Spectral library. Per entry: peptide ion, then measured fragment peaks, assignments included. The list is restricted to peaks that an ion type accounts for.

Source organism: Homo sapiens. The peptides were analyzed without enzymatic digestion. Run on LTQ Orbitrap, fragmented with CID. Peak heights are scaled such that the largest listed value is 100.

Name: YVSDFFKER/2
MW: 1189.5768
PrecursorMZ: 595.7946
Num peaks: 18
235.143 29 a2+
263.138 9 b2+
304.160 4 y2+
363.700 6 y5++
421.210 2 y6++
432.255 6 y3+
455.723 2 y7-H2O++
464.729 47 y7++
465.196 3 b4+
514.265 12 y8++
579.324 18 y4+
586.789 12 precursor-H2O++
726.392 23 y5+
841.418 12 y6+
910.436 4 y7-H2O+
928.450 100 y7+
1016.468 5 b8+
1027.513 2 y8+
Probability: 0.99

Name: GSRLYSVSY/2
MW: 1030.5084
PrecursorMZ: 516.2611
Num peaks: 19
182.081 19 y1+
251.102 4 y2-H2O+
269.112 57 y2+
301.161 2 b3+
368.180 3 y3+
414.246 3 b4+
416.718 8 b8-H2O++
425.724 11 b8++
437.203 2 y4-H2O+
455.212 12 y4+
507.257 14 precursor-H2O++
507.752 9 precursor-NH3++
577.308 26 b5+
618.277 2 y5+
664.340 7 b6+
731.360 2 y6+
763.408 100 b7+
832.425 3 b8-H2O+
850.440 58 b8+
Probability: 0.99

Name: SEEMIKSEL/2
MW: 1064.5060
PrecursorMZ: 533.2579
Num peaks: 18
189.087 11 a2+
217.081 38 b2+
346.123 22 b3+
348.176 12 y3+
458.260 7 y4-H2O+
467.711 15 b8++
476.271 79 y4+
477.164 24 b4+
524.257 36 precursor-H2O++
562.252 7 a5+
572.238 9 b5-H2O+
589.355 45 y5+
590.248 46 b5+
718.342 13 b6+
720.395 51 y6+
805.381 7 b7+
849.437 100 y7+
934.415 66 b8+
Probability: 0.99

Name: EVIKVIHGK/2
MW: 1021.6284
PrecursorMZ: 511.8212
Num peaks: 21
186.124 2 y2-H2O+
201.124 3 a2+
204.134 3 y2+
229.118 3 b2+
323.183 1 y3-H2O+
341.193 3 y3+
341.222 2 y6++
397.765 6 y7++
438.770 2 b8++
447.300 3 y8++
454.277 6 y4+
502.816 100 precursor-H2O++
551.357 5 b5-H2O+
553.346 10 y5+
569.367 1 b5+
664.440 2 b6-H2O+
681.440 9 y6+
794.525 7 y7+
801.500 6 b7-H2O+
819.509 5 b7+
876.532 3 b8+
Probability: 0.99

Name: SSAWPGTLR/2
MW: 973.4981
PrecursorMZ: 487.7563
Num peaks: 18
159.091 3 W immonium
175.071 1 b2+
175.119 1 y1+
228.097 6 b3-H2O+
246.108 2 b3+
258.123 5 internal AW
356.693 1 y6-NH3++
365.206 3 y6++
400.723 4 y7++
404.192 18 a4+
414.174 5 b4-H2O+
432.187 39 b4+
446.272 2 y4+
478.751 15 precursor-H2O++
529.240 1 b5+
543.324 100 y5+
729.403 12 y6+
800.441 8 y7+
Probability: 0.99